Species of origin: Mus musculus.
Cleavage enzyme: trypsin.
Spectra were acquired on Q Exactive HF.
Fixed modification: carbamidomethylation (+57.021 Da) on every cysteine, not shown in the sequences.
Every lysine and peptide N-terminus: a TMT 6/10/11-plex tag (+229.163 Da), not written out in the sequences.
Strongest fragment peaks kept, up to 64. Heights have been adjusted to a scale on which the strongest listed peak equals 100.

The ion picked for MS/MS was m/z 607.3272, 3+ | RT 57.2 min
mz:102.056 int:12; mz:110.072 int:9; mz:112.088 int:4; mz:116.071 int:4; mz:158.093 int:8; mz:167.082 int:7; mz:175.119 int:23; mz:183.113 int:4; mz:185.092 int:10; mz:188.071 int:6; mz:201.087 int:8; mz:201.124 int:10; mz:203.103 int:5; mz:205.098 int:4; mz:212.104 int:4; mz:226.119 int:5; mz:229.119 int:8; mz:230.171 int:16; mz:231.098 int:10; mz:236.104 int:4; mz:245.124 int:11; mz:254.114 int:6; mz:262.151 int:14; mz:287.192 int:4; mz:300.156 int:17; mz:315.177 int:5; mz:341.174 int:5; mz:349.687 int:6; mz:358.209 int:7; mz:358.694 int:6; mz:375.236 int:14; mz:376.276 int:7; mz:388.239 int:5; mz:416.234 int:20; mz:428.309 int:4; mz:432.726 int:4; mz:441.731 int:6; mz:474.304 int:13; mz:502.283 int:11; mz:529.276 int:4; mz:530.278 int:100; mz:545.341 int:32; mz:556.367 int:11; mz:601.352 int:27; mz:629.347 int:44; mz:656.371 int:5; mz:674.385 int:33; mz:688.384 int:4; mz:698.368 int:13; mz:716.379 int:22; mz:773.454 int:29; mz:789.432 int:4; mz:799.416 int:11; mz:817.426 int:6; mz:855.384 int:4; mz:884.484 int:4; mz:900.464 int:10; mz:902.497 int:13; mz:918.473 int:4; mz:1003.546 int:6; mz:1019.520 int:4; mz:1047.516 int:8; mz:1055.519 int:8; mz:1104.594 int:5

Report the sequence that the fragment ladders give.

With m/z 607.3272 and charge 3+, the precursor has a neutral mass of 1818.960 Da.

Reading the y ions from the C-terminus, with water plus a proton (19.018) as the start:
y1 175.119: +156.101 = R
y2 262.151: +87.032 = S
y3 375.236: +113.085 = L/I
y4 474.304: +99.068 = V
y5 545.341: +71.037 = A
y6 674.385: +129.044 = E
y7 773.454: +99.069 = V
y8 902.497: +129.043 = E
y9 1003.546: +101.049 = T
y10 1104.594: +101.048 = T
Going from the last y ion to the whole peptide (MH+): 715.37 = a gap, left open

Stepping through the b ions from the N-terminus, beginning from a proton (1.007):
b1 287.192: +286.185 = G with the terminal +229.16
b2 416.234: +129.042 = E
b3 530.278: +114.044 = N
b4 629.347: +99.069 = V
b5 716.379: +87.032 = S
b6 817.426: +101.047 = T
b7 918.473: +101.047 = T
b8 1047.516: +129.043 = E

The peptide assignment is GENVSTTEVEAVLSR, for which the calculated mass is 1818.953 Da. The mass differences alone cannot distinguish L from I.

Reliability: very strong, 99%
Peak labels:
m/z 530.278: b3
m/z 629.347: b4
m/z 674.385: y6
m/z 545.341: y5
m/z 773.454: y7
m/z 601.352: a4
m/z 175.119: y1
m/z 716.379: b5
m/z 416.234: b2
m/z 300.156: internal VEA
m/z 230.171: whole tag
m/z 375.236: y3
m/z 262.151: y2
m/z 698.368: b5-H2O
m/z 474.304: y4
m/z 902.497: y8
m/z 102.056: Imm-E
m/z 799.416: b6-H2O
m/z 245.124: y2-NH3
m/z 185.092: internal TT-H2O
m/z 201.124: internal LS
m/z 900.464: b7-H2O
m/z 231.098: internal TE
m/z 229.119: internal EV
m/z 158.093: y1-NH3
m/z 201.087: internal EA
m/z 1047.516: b8
m/z 358.209: y3-NH3
m/z 817.426: b6
m/z 1003.546: y9
m/z 656.371: y6-H2O
m/z 203.103: internal TT
m/z 388.239: a2
m/z 1104.594: y10
m/z 183.113: internal LS-H2O
m/z 688.384: a5
m/z 918.473: b7
m/z 884.484: y8-H2O
m/z 287.192: b1
m/z 789.432: a6
m/z 112.088: Imm-R-NH3
m/z 1019.520: a8